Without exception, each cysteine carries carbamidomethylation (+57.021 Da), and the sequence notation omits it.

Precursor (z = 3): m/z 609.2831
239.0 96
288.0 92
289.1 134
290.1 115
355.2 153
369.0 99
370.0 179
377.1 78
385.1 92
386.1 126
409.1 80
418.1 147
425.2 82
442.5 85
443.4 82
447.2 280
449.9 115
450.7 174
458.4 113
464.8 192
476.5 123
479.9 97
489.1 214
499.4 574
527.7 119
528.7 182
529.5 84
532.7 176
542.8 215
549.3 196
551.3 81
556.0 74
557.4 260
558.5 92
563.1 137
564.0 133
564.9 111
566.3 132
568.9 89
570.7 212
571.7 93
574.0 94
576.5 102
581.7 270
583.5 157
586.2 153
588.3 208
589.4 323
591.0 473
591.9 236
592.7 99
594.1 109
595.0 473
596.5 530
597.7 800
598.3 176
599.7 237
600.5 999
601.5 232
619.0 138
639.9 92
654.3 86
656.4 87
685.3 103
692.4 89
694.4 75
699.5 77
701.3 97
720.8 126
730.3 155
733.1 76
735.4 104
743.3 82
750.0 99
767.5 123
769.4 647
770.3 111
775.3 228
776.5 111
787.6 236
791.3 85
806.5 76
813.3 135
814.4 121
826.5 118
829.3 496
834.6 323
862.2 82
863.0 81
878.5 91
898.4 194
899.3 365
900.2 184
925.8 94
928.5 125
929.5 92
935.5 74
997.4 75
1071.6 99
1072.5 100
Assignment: SAENSLQVVEGM(ox)QFDR
P(correct): 0.98
Modified residues: oxidation on M12
Elemental formula: C75H120N22O29S
Error: -2.1 ppm
Explained intensity: 20%
Backbone bonds with an ion: 8 of 15
From protein: Uncharacterized protein (KP509_34G041900, A0A8T2QKR7)
Protein positions: 250-265
Assignments: 288.0: b3, 464.8: b9++, 489.1: b5, 499.4: y8++, 694.4: y5-H2O, 730.3: b7, 769.4: y6, 770.3: y6 isotope, 826.5: b15++, 829.3: b8, 834.6: y14++, 898.4: y7, 928.5: b9, 929.5: b9 isotope, 997.4: y8

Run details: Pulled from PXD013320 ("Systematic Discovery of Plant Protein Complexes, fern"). The sample originates from Ceratopteris richardii. Experimental condition: run type: fraction series; material: frond extract; extract: native extract, size exclusion chromatography. For digestion, trypsin was used. Instrument used: Orbitrap Fusion. The fragment scans are low resolution (about ±0.5 m/z).